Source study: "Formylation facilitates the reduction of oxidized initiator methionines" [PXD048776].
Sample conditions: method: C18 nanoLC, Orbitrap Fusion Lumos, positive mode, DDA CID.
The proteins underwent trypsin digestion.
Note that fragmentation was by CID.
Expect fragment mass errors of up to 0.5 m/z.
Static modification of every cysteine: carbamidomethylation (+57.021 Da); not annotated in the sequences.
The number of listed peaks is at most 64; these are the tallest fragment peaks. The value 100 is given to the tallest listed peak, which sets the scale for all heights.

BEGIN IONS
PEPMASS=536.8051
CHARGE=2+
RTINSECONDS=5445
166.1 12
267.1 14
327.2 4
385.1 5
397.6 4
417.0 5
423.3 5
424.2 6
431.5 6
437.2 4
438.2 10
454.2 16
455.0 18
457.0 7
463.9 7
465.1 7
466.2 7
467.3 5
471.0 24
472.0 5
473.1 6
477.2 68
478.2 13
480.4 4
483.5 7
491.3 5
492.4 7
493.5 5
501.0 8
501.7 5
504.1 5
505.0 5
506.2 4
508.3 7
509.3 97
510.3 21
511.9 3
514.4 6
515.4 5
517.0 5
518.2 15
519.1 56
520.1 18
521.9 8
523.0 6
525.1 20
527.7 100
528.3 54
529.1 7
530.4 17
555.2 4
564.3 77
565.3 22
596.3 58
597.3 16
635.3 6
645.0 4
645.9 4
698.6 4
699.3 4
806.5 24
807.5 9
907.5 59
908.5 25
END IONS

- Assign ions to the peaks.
  166.1 is y1 | 267.1 is y2 | 477.2 is y4 | 564.3 is y5 | 635.3 is y6 | 438.2 is b4 | 509.3 is b5 | 596.3 is b6 | 806.5 is b8 | 907.5 is b9 | 491.3 is b5-H2O | 527.7 is p-H2O++ | 478.2 is y4 isotope | 510.3 is b5 isotope | 565.3 is y5 isotope | 597.3 is b6 isotope | 807.5 is b8 isotope | 908.5 is b9 isotope

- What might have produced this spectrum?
  LPQVASPLTF [high]